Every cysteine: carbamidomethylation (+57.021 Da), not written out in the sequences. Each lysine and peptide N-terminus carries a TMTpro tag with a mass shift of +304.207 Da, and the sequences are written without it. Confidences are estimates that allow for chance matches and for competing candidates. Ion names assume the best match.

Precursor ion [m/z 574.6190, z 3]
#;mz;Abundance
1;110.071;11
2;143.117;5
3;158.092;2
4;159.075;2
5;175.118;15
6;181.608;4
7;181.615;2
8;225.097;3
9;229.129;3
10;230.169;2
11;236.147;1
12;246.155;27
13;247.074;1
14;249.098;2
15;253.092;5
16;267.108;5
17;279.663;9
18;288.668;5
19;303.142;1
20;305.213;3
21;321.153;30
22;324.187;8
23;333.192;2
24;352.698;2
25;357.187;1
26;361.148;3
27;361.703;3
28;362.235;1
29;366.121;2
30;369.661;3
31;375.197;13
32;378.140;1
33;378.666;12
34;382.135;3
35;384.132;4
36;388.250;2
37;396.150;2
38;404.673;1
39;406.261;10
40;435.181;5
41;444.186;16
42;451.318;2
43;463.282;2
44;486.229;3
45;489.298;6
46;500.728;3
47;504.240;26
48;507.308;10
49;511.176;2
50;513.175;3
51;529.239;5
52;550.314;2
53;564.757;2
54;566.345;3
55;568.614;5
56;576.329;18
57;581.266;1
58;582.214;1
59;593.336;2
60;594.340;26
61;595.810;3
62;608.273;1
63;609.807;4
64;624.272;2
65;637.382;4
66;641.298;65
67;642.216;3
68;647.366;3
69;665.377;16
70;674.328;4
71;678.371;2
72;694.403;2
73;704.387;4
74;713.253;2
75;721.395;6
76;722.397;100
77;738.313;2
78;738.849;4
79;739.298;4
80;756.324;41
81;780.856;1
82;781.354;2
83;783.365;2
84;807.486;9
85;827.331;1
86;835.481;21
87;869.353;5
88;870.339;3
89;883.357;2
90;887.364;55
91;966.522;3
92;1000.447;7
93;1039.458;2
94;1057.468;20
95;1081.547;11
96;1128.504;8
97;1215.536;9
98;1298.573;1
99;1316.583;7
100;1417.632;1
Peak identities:
immonium H 110.071
y1-NH3 158.092
SA internal 159.075
y1 175.118
DH-CO internal 225.097
y2-NH3 229.129
y2 246.155
MD internal 247.074
HE-H2O internal 249.098
DH internal 253.092
HE internal 267.108
tag ion 305.213
y5++ 321.153
y3-H2O 357.187
y6-H2O++ 369.661
y3 375.197
HEE-H2O internal 378.140
y6++ 378.666
DHE internal 382.135
MDH internal 384.132
HEE internal 396.150
b1 406.261
y7-H2O++ 435.181
y7++ 444.186
y4-H2O 486.229
b2-H2O 489.298
y8++ 500.728
y4 504.240
b2 507.308
DHEE internal 511.176
MDHE internal 513.175
y9++ 529.239
y10++ 564.757
a3 566.345
p-H2O+++ 568.614
b3-H2O 576.329
b3 594.340
y11++ 608.273
b9++ 609.807
y5-NH3 624.272
a4 637.382
y5 641.298
b4-H2O 647.366
b4 665.377
b10++ 674.328
a5 694.403
b5-H2O 704.387
b5 722.397
y6-H2O 738.313
b11++ 738.849
y6-NH3 739.298
y6 756.324
a6 807.486
b6 835.481
y7-H2O 869.353
y7-NH3 870.339
y7 887.364
b7 966.522
y8 1000.447
y9-H2O 1039.458
y9 1057.468
b8 1081.547
y10 1128.504
y11 1215.536
y12-H2O 1298.573
y12 1316.583
Sequence: TTSAGIMDHEEAR
P(correct): 99%
Other candidates: n/a
Mods: only the fixed ones | Calculated monoisotopic mass: 1720.8375 Da | Precursor error: -1.3 ppm | Protein: Small ribosomal subunit protein uS8 (RPS15A, P62244) | Residues: 105-117 | Observed mass: 1720.835 Da | Peptide ends: one end was not made by the enzyme | Residues the ladder does not order: none

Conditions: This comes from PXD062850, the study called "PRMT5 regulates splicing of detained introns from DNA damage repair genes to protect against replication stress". The sample under study is from Homo sapiens. Conditions of this sample: material: Merkel cell carcinoma cells. Enzyme: trypsin. MS2 spectra: HCD, acquired on Orbitrap Eclipse.